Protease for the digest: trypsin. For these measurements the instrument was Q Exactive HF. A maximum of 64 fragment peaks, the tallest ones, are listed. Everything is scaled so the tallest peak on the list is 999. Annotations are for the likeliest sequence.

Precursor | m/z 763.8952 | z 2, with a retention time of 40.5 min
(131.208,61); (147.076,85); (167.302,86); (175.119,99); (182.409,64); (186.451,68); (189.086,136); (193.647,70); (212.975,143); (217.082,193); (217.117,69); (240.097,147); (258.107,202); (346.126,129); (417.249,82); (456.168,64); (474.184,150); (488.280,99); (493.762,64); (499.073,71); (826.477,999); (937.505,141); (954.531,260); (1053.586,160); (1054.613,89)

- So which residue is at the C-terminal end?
  The residue is arginine (R).

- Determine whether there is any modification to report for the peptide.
  No.

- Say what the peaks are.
  175.119: y_1+ | 189.086: a_2+ | 217.082: b_2+ | 240.097: int EQ-H2O | 258.107: int EQ | 346.126: b_3+ | 417.249: y_3+ | 456.168: b_4-H2O+ | 474.184: b_4+ | 488.280: y_4+ | 826.477: y_7+ | 937.505: y_8-NH3+ | 954.531: y_8+ | 1053.586: y_9+

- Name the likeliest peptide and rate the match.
  1. SEEQVQPQLALER (prob. 99%)

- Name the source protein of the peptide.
  Protein-export protein SecB (secB, S7Y6D1, Acinetobacter junii), residues 2 to 14.

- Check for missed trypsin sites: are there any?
  None present.

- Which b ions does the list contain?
  b2, b3 and b4.

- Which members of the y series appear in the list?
  y1, y3, y4, y7, y8 and y9.